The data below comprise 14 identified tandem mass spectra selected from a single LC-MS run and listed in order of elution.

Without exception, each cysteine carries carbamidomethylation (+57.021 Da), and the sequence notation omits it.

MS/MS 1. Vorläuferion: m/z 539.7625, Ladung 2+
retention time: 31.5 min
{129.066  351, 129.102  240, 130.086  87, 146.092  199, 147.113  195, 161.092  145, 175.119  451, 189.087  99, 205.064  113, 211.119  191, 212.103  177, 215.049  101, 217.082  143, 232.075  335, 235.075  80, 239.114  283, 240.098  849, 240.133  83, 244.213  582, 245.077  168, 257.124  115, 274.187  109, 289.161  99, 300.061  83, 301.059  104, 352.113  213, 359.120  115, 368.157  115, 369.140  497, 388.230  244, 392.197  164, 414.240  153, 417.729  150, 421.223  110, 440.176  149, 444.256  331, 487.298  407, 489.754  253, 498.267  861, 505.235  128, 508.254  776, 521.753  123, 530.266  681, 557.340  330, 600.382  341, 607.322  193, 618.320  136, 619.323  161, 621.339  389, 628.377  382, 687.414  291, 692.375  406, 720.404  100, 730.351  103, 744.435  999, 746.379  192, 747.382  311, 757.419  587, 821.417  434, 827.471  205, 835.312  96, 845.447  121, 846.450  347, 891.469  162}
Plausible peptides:
#1 GAVGYTGYYK, 90%
Mods: none; Molecular formula: C51H71N11O15; Explained intensity: 9%; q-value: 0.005
Fragment annotation:
* 129.066 = b2
* 129.102 = y1-H2O
* 130.086 = y1-NH3
* 147.113 = y1
* 530.266 = y4
Likely interfering peptide: TSM[+15.9949]GSIVVNR (2+), giving y1 175.119, b2 189.087, y2 289.161, y3 388.230, y4 487.298, y5 600.382, y6 687.414, y7 744.435, y8 891.469

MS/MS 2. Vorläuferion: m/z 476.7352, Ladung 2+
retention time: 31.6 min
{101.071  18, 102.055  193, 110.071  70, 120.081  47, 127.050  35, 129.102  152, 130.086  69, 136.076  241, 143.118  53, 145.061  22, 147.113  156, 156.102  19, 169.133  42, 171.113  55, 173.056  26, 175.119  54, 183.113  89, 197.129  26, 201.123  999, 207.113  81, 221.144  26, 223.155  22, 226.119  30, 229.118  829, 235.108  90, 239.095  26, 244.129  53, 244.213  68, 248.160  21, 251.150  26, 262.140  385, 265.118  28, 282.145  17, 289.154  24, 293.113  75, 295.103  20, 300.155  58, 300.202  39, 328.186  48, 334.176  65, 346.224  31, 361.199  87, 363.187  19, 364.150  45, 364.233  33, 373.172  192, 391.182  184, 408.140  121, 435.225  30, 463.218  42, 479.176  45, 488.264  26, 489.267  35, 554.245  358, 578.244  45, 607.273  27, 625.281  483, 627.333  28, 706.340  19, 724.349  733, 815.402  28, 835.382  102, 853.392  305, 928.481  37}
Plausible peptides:
#1 VEVAYEDK, 99%
Mods: none; Molecular formula: C42H65N9O16; Explained intensity: 85%; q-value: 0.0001
Fragment annotation:
* 102.055 = immonium E
* 129.102 = y1-H2O
* 130.086 = y1-NH3
* 136.076 = immonium Y
* 143.118 = internal VA-CO
* 147.113 = y1
* 171.113 = internal VA
* 201.123 = a2
* 207.113 = internal AY-CO
* 229.118 = b2
* 235.108 = internal AY
* 244.129 = y2-H2O
* 262.140 = y2
* 265.118 = internal YE-CO
* 282.145 = internal EVA-H2O
* 293.113 = internal YE
* 300.155 = internal EVA
* 328.186 = b3
* 334.176 = internal VAY
* 364.150 = internal AYE
* 373.172 = y3-H2O
* 391.182 = y3
* 408.140 = internal YED
* 463.218 = internal EVAY
* 479.176 = internal AYED
* 554.245 = y4
* 607.273 = y5-H2O
* 625.281 = y5
* 706.340 = y6-H2O
* 724.349 = y6
* 835.382 = y7-H2O
* 853.392 = y7

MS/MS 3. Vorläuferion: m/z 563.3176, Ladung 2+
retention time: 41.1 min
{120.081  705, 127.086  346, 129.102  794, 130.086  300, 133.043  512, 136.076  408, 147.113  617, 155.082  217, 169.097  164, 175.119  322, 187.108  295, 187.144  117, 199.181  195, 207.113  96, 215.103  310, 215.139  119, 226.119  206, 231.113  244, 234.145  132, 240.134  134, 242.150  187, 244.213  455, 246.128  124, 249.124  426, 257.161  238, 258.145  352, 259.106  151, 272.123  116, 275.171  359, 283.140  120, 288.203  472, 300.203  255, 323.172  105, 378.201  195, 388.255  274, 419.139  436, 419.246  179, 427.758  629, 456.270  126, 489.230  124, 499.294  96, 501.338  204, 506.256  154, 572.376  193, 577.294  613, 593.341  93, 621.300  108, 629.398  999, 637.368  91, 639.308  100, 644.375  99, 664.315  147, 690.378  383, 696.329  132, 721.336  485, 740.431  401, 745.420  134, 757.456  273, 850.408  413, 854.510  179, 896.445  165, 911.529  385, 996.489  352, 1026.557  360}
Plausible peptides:
#1 VDGPQGALIQK, 99%
Mods: none; Molecular formula: C49H84N14O16; Explained intensity: 44%; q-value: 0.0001
Fragment annotation:
* 129.102 = y1-H2O
* 130.086 = y1-NH3
* 147.113 = y1
* 187.108 = a2
* 215.103 = b2
* 242.150 = internal GAL
* 257.161 = y2-H2O
* 258.145 = y2-NH3
* 272.123 = b3
* 275.171 = y2
* 283.140 = internal GPQ
* 388.255 = y3
* 419.246 = y8-NH3++
* 427.758 = y8++
* 456.270 = y9++
* 501.338 = y4
* 572.376 = y5
* 629.398 = y6
* 740.431 = y7-NH3
* 757.456 = y7
* 854.510 = y8
* 911.529 = y9
* 1026.557 = y10

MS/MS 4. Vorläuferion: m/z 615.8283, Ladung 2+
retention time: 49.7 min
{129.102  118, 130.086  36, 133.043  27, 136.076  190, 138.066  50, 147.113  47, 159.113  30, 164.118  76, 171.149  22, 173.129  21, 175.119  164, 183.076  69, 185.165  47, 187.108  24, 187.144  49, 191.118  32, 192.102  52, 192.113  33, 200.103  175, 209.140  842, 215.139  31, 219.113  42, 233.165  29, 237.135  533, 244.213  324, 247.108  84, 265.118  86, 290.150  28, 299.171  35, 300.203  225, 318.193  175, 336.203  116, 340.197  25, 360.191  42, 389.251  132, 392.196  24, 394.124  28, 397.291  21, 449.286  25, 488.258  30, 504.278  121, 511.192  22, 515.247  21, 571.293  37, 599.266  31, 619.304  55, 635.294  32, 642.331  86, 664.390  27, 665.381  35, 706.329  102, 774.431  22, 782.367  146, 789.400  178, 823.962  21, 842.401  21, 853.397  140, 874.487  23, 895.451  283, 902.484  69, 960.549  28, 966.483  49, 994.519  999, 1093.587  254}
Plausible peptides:
#1 HVVIYDDLTR, 99%
Mods: none; Molecular formula: C55H87N15O17; Explained intensity: 60%; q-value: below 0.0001
Fragment annotation:
* 136.076 = immonium Y
* 175.119 = y1
* 187.144 = internal LT-CO
* 209.140 = a2
* 215.139 = internal LT
* 237.135 = b2
* 318.193 = b3-H2O
* 336.203 = b3
* 389.251 = y3
* 394.124 = internal YDD
* 449.286 = b4
* 504.278 = y4
* 619.304 = y5
* 782.367 = y6
* 842.401 = b7
* 895.451 = y7
* 994.519 = y8
* 1093.587 = y9
Likely interfering peptide: YTIFAM[+15.9949]NAQR (2+), giving b2 265.118, y4 488.258, y5 635.294, y6 706.329, y7 853.397, y8 966.483

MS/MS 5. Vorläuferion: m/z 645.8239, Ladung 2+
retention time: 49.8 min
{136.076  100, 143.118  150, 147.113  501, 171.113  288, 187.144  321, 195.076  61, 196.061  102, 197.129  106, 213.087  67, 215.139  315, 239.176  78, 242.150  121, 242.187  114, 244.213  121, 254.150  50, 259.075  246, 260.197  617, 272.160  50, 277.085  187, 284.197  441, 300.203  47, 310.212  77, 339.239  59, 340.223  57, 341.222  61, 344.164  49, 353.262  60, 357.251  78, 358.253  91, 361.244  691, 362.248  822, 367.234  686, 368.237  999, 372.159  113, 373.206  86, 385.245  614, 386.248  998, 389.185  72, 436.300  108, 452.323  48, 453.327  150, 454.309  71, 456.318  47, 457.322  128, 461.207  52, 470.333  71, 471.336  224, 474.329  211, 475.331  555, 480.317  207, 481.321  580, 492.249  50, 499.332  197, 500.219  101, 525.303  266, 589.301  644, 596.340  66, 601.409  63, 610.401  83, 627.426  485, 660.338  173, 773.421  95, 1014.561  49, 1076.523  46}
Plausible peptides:
#1 EM[+15.9949]IQLAPPTM[+15.9949]K, 90%
Mods: oxidation on M2 and oxidation on M10; Molecular formula: C55H95N13O18S2; Explained intensity: 18%; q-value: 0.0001
Fragment annotation:
* 147.113 = y1
* 213.087 = b2-CH4SO
* 259.075 = b2-H2O
* 277.085 = b2
* 372.159 = b3-H2O
* 492.249 = y4
* 500.219 = b4-H2O
* 525.303 = y5-CH4SO
* 589.301 = y5
* 596.340 = y6-CH4SO
* 660.338 = y6
* 773.421 = y7
* 1014.561 = y9

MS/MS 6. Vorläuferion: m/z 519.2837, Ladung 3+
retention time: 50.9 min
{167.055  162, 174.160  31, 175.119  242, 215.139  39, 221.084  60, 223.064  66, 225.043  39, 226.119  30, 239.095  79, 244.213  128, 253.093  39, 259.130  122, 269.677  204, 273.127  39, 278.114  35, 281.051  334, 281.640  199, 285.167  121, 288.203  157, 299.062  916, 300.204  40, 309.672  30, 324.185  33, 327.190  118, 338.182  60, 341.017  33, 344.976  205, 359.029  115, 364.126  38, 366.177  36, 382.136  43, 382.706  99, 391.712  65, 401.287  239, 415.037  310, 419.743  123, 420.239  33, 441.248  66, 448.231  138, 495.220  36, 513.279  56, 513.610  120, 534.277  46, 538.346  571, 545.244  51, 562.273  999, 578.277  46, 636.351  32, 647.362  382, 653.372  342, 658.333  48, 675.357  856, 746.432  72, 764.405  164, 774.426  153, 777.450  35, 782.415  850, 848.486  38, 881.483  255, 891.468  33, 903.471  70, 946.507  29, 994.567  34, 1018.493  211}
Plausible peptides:
#1 RQYNLVEDHLLR, 99%
Mods: none; Molecular formula: C68H110N22O20; Explained intensity: 71%; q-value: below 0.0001
Fragment annotation:
* 175.119 = y1
* 253.093 = internal DH
* 269.677 = y4++
* 273.127 = b4-NH3++
* 278.114 = internal YN
* 281.640 = b4++
* 285.167 = b2
* 288.203 = y2
* 327.190 = y5++
* 338.182 = b5++
* 364.126 = internal EDH-H2O
* 366.177 = internal DHL
* 382.136 = internal EDH
* 382.706 = y6-H2O++
* 391.712 = y6++
* 401.287 = y3
* 420.239 = a3
* 441.248 = y7++
* 448.231 = b3
* 495.220 = internal EDHL
* 513.279 = prec-H2O+++
* 513.610 = prec-NH3+++
* 534.277 = a4
* 538.346 = y4
* 545.244 = b4-NH3
* 562.273 = b4
* 578.277 = b9++
* 647.362 = a5
* 653.372 = y5
* 658.333 = b5-NH3
* 675.357 = b5
* 746.432 = a6
* 764.405 = y6-H2O
* 774.426 = b6
* 782.415 = y6
* 881.483 = y7
* 903.471 = b7
* 994.567 = y8
* 1018.493 = b8

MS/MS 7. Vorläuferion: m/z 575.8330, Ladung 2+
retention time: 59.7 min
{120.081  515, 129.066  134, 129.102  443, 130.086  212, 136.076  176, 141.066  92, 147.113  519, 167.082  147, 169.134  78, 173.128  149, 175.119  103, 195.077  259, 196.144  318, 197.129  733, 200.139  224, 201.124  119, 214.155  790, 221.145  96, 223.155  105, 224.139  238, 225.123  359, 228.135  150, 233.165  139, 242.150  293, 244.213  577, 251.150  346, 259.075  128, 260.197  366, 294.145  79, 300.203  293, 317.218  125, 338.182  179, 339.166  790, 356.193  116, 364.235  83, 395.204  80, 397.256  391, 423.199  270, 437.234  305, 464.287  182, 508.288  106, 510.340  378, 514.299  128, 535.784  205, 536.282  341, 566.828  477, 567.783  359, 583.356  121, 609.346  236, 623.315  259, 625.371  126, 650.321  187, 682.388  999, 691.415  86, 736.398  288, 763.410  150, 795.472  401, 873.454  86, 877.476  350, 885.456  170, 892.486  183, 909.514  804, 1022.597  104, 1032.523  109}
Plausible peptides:
#1 QLNLGDIHLK, 99%
Mods: none; Molecular formula: C51H87N15O15; Explained intensity: 60%; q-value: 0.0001
Fragment annotation:
* 129.102 = y1-H2O
* 130.086 = y1-NH3
* 147.113 = y1
* 200.139 = internal LN-CO
* 214.155 = a2
* 223.155 = internal IH-CO
* 224.139 = b2-H2O
* 225.123 = b2-NH3
* 228.135 = internal LN
* 242.150 = b2
* 251.150 = internal IH
* 260.197 = y2
* 338.182 = b3-H2O
* 339.166 = b3-NH3
* 356.193 = b3
* 364.235 = internal IHL
* 397.256 = y3
* 423.199 = internal GDIH
* 437.234 = b8-H2O++
* 508.288 = b5-H2O
* 510.340 = y4
* 566.828 = prec-H2O++
* 623.315 = b6-H2O
* 625.371 = y5
* 682.388 = y6
* 736.398 = b7-H2O
* 795.472 = y7
* 873.454 = b8-H2O
* 892.486 = y8-NH3
* 909.514 = y8
* 1022.597 = y9

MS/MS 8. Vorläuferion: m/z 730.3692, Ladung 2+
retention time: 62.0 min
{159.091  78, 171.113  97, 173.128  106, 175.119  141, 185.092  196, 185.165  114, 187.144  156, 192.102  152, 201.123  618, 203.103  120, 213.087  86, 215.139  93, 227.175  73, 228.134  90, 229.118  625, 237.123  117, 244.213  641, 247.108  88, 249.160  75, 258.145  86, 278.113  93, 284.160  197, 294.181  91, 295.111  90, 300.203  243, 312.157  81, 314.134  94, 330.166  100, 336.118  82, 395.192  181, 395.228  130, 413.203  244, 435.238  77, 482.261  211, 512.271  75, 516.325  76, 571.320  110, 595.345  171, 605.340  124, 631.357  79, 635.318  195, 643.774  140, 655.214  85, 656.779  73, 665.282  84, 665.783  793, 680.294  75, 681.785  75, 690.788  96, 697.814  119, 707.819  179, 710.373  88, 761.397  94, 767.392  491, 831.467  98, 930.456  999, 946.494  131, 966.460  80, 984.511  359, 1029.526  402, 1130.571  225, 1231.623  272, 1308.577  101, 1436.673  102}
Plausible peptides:
#1 VETTVYGDISTFK, 99%
Mods: none; Molecular formula: C66H102N14O23; Explained intensity: 45%; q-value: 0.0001
Fragment annotation:
* 185.092 = internal TT-H2O
* 201.123 = a2
* 203.103 = internal TT
* 229.118 = b2
* 294.181 = y2
* 312.157 = b3-H2O
* 330.166 = b3
* 336.118 = internal YGD
* 395.228 = y3
* 413.203 = b4-H2O
* 482.261 = y4
* 512.271 = b5-H2O
* 595.345 = y5
* 710.373 = y6
* 767.392 = y7
* 930.456 = y8
* 1029.526 = y9
* 1130.571 = y10
* 1231.623 = y11

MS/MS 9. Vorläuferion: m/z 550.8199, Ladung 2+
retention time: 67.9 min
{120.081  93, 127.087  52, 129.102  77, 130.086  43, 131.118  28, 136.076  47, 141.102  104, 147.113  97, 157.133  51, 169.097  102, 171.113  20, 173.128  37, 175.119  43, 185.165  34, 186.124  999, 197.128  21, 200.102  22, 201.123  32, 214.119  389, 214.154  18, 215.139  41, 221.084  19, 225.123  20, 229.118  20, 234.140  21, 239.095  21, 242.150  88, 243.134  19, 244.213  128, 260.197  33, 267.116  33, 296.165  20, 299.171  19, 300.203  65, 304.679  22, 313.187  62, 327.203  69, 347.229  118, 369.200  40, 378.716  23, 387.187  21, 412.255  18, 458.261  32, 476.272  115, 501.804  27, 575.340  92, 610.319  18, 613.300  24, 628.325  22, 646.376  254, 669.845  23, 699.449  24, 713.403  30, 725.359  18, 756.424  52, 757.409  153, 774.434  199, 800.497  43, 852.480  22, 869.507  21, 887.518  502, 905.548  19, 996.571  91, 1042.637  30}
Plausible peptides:
#1 NVLQAVESLK, 99%
Mods: none; Molecular formula: C48H85N13O16; Explained intensity: 72%; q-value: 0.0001
Fragment annotation:
* 129.102 = y1-H2O
* 130.086 = y1-NH3
* 147.113 = y1
* 171.113 = internal AV
* 173.128 = internal SL-CO
* 186.124 = a2
* 200.102 = internal QA
* 201.123 = internal SL
* 214.119 = b2
* 214.154 = internal LQ-CO
* 229.118 = internal VE
* 242.150 = internal LQ
* 260.197 = y2
* 299.171 = internal QAV
* 313.187 = internal LQA
* 327.203 = b3
* 347.229 = y3
* 378.716 = y7-H2O++
* 387.187 = internal AVES
* 412.255 = internal VLQA
* 458.261 = y4-H2O
* 476.272 = y4
* 575.340 = y5
* 646.376 = y6
* 756.424 = y7-H2O
* 757.409 = y7-NH3
* 774.434 = y7
* 869.507 = y8-H2O
* 887.518 = y8

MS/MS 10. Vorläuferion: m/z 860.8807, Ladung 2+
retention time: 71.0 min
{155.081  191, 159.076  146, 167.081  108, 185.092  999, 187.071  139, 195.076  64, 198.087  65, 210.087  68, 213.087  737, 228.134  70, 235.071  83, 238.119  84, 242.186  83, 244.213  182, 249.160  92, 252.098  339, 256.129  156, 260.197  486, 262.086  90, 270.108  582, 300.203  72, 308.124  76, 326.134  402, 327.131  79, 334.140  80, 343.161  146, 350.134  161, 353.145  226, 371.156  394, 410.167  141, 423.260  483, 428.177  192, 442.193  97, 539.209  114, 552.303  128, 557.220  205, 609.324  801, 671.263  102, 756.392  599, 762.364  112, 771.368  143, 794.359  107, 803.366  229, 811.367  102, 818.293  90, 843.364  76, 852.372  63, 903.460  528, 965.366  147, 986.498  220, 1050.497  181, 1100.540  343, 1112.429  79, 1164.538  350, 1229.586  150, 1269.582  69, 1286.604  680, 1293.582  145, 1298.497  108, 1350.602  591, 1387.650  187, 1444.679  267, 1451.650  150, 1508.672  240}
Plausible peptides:
#1 DPGTGENM[+15.9949]FFGEYLK, 99%
Mods: oxidation on M8; Molecular formula: C77H109N17O26S; Explained intensity: 89%; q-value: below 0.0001
Fragment annotation:
* 155.081 = internal PG
* 159.076 = internal GT
* 185.092 = a2
* 187.071 = internal GE
* 195.076 = b2-H2O
* 213.087 = b2
* 238.119 = internal PGT-H2O
* 242.186 = y2-H2O
* 252.098 = b3-H2O
* 256.129 = internal PGT
* 260.197 = y2
* 262.086 = internal NM[+15.9949]
* 270.108 = b3
* 334.140 = internal FGE
* 343.161 = a4
* 350.134 = internal GEY
* 353.145 = b4-H2O
* 371.156 = b4
* 410.167 = b5-H2O
* 423.260 = y3
* 428.177 = b5
* 442.193 = internal PGTGE
* 539.209 = b6-H2O
* 552.303 = y4
* 557.220 = b6
* 609.324 = y5
* 671.263 = b7
* 756.392 = y6
* 771.368 = y14-CH4SO++
* 794.359 = y14-H2O++
* 803.366 = y14++
* 818.293 = b8
* 852.372 = prec-NH3++
* 903.460 = y7
* 965.366 = b9
* 986.498 = y8-CH4SO
* 1050.497 = y8
* 1100.540 = y9-CH4SO
* 1112.429 = b10
* 1164.538 = y9
* 1229.586 = y10-CH4SO
* 1286.604 = y11-CH4SO
* 1293.582 = y10
* 1298.497 = b12
* 1350.602 = y11
* 1387.650 = y12-CH4SO
* 1444.679 = y13-CH4SO
* 1451.650 = y12
* 1508.672 = y13

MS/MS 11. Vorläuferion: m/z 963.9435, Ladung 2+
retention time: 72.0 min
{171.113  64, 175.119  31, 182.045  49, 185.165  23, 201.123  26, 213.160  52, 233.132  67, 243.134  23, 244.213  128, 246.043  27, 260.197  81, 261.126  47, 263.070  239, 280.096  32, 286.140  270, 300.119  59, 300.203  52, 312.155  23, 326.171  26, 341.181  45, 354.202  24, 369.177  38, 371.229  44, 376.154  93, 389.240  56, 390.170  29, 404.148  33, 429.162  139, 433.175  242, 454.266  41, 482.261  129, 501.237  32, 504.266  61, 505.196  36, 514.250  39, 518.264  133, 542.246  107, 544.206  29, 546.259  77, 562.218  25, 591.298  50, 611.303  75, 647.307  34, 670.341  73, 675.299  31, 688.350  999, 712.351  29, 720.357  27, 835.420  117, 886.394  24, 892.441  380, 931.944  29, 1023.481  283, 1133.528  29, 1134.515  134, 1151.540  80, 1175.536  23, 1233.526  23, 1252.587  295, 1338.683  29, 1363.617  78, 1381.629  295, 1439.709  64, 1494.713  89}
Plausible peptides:
#1 GLDM[+15.9949]IETQMGFPSDELK, 99%
Mods: oxidation on M4; Molecular formula: C82H131N19O30S2; Explained intensity: 85%; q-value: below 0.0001
Fragment annotation:
* 171.113 = b2
* 233.132 = internal M[+15.9949]I-CO
* 243.134 = internal IE
* 260.197 = y2
* 261.126 = internal M[+15.9949]I
* 263.070 = internal DM[+15.9949]
* 286.140 = b3
* 300.119 = internal PSD
* 369.177 = b4-CH4SO
* 371.229 = y3-H2O
* 376.154 = internal LDM[+15.9949]
* 389.240 = y3
* 390.170 = internal M[+15.9949]IE
* 429.162 = internal PSDE
* 433.175 = b4
* 482.261 = b5-CH4SO
* 504.266 = y4
* 505.196 = internal DM[+15.9949]IE
* 518.264 = a5
* 542.246 = internal PSDEL
* 546.259 = b5
* 591.298 = y5
* 611.303 = b6-CH4SO
* 647.307 = a6
* 670.341 = y6-H2O
* 675.299 = b6
* 688.350 = y6
* 712.351 = b7-CH4SO
* 835.420 = y7
* 886.394 = b8-H2O
* 892.441 = y8
* 931.944 = prec-CH4SO++
* 1023.481 = y9
* 1133.528 = y10-H2O
* 1134.515 = y10-NH3
* 1151.540 = y10
* 1175.536 = b11-CH4SO
* 1252.587 = y11
* 1363.617 = y12-H2O
* 1381.629 = y12
* 1494.713 = y13

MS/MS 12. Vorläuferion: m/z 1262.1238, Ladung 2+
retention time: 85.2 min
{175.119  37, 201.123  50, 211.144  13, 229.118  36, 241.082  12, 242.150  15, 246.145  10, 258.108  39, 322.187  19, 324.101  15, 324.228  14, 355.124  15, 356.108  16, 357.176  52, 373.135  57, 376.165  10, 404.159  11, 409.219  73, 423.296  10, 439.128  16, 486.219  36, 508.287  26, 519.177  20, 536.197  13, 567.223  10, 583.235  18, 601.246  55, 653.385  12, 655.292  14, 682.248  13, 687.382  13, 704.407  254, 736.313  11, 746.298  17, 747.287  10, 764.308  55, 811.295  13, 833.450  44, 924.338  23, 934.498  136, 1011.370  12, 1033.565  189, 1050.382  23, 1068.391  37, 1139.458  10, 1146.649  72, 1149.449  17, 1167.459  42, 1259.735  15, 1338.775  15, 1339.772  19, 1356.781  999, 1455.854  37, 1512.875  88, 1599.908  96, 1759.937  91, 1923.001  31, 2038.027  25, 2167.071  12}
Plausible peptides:
#1 DLQEDYCSGVPLIVTEPVVSFR, 99%
Mods: only the fixed ones; Molecular formula: C112H175N27O37S; Explained intensity: 96%; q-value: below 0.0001
Fragment annotation:
* 175.119 = y1
* 201.123 = a2
* 211.144 = internal PL
* 229.118 = b2
* 242.150 = internal LQ
* 258.108 = internal QE
* 322.187 = y2
* 324.101 = internal YC
* 324.228 = internal PLI
* 355.124 = internal QED-H2O
* 357.176 = b3
* 373.135 = internal QED
* 404.159 = internal CSGV
* 409.219 = y3
* 423.296 = internal VPLI
* 439.128 = internal DYC
* 486.219 = b4
* 508.287 = y4
* 536.197 = internal QEDY
* 583.235 = b5-H2O
* 601.246 = b5
* 653.385 = internal PLIVTE
* 687.382 = y6-NH3
* 704.407 = y6
* 736.313 = a6
* 746.298 = b6-H2O
* 747.287 = b6-NH3
* 764.308 = b6
* 833.450 = y7
* 924.338 = b7
* 934.498 = y8
* 1011.370 = b8
* 1033.565 = y9
* 1050.382 = b9-H2O
* 1068.391 = b9
* 1139.458 = a10
* 1146.649 = y10
* 1149.449 = b10-H2O
* 1167.459 = b10
* 1259.735 = y11
* 1338.775 = y12-H2O
* 1339.772 = y12-H2O isotope
* 1356.781 = y12
* 1455.854 = y13
* 1512.875 = y14
* 1599.908 = y15
* 1759.937 = y16
* 1923.001 = y17
* 2038.027 = y18
* 2167.071 = y19

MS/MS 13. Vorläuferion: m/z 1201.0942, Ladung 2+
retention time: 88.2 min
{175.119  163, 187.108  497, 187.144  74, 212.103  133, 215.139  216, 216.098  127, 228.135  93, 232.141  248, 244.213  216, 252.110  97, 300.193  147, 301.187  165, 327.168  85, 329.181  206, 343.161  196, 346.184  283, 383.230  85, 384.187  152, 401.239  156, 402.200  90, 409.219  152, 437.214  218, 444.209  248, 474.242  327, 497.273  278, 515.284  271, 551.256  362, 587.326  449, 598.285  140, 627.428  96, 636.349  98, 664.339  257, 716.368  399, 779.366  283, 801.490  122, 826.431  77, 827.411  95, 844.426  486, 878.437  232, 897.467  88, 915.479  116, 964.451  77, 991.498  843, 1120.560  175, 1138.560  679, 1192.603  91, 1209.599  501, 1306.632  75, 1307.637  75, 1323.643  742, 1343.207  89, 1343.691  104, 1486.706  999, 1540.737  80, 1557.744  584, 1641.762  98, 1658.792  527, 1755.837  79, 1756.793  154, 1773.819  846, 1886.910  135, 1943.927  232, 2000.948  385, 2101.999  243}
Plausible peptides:
#1 SVITGGIDTAYNAFFQELQNGR, 99%
Mods: none; Molecular formula: C106H161N29O35; Explained intensity: 69%; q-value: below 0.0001
Fragment annotation:
* 175.119 = y1
* 187.108 = b2
* 187.144 = internal IT-CO
* 215.139 = internal IT
* 216.098 = internal TGG
* 228.135 = internal GGI
* 232.141 = y2
* 300.193 = b3
* 329.181 = internal ITGG
* 343.161 = internal GGID
* 346.184 = y3
* 383.230 = b4-H2O
* 401.239 = b4
* 474.242 = y4
* 497.273 = b6-H2O
* 515.284 = b6
* 587.326 = y5
* 716.368 = y6
* 826.431 = b9-H2O
* 897.467 = b10-H2O
* 915.479 = b10
* 991.498 = y8
* 1120.560 = y9-H2O
* 1138.560 = y9
* 1209.599 = y10
* 1323.643 = y11
* 1486.706 = y12
* 1540.737 = b15-NH3
* 1641.762 = y14-NH3
* 1658.792 = y14
* 1756.793 = y15-NH3
* 1773.819 = y15
* 1886.910 = y16
* 1943.927 = y17
* 2000.948 = y18
* 2101.999 = y19

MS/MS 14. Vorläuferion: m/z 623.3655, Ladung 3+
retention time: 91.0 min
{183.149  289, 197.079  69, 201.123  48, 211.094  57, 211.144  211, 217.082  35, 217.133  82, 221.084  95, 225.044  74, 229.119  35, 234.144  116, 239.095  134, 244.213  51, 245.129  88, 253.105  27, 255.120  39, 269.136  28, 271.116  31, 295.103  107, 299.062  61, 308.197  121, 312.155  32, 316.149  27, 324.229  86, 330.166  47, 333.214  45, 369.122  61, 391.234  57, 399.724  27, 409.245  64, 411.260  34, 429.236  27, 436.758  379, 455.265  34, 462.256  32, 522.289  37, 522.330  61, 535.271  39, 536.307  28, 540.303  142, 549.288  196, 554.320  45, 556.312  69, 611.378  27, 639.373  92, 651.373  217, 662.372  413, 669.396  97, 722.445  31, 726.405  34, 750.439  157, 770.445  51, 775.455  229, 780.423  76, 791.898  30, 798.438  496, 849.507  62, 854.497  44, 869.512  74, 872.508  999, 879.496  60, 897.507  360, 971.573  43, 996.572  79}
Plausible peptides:
#1 FPPLTLEVVPLLSEVSK, 99%
Mods: none; Molecular formula: C89H146N18O25; Explained intensity: 81%; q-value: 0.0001
Fragment annotation:
* 183.149 = internal PL-CO
* 201.123 = internal LS
* 211.144 = internal PL
* 217.082 = internal SE
* 217.133 = a2
* 229.119 = internal EV
* 234.144 = y2
* 245.129 = b2
* 308.197 = internal PPL
* 312.155 = internal LSE-H2O
* 316.149 = internal SEV
* 324.229 = internal PLL
* 330.166 = internal LSE
* 333.214 = y3
* 409.245 = internal PPLT
* 411.260 = internal PLLS
* 429.236 = internal LSEV
* 436.758 = y8++
* 455.265 = b4
* 462.256 = y4
* 522.330 = internal PPLTL
* 540.303 = internal PLLSE
* 549.288 = y5
* 554.320 = internal PLTLE
* 556.312 = b5
* 639.373 = internal PLLSEV
* 651.373 = internal PPLTLE
* 662.372 = y6
* 669.396 = b6
* 770.445 = a7
* 775.455 = y7
* 780.423 = b7-H2O
* 798.438 = b7
* 854.497 = y8-H2O
* 869.512 = a8
* 872.508 = y8
* 879.496 = b8-H2O
* 897.507 = b8
* 971.573 = y9
* 996.572 = b9

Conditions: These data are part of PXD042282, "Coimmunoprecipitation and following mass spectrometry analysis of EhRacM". This one is from Entamoeba histolytica HM-1:IMSS. The sample: strain: HM-1:IMSS; material: trophozoites; genotype: empty vector (pEhEx-HA mock); treatment: DSP crosslinking; medium: BIS medium; extract: anti-HA co-immunoprecipitation eluate. The digest was prepared with trypsin. Data were collected on Orbitrap Fusion Lumos.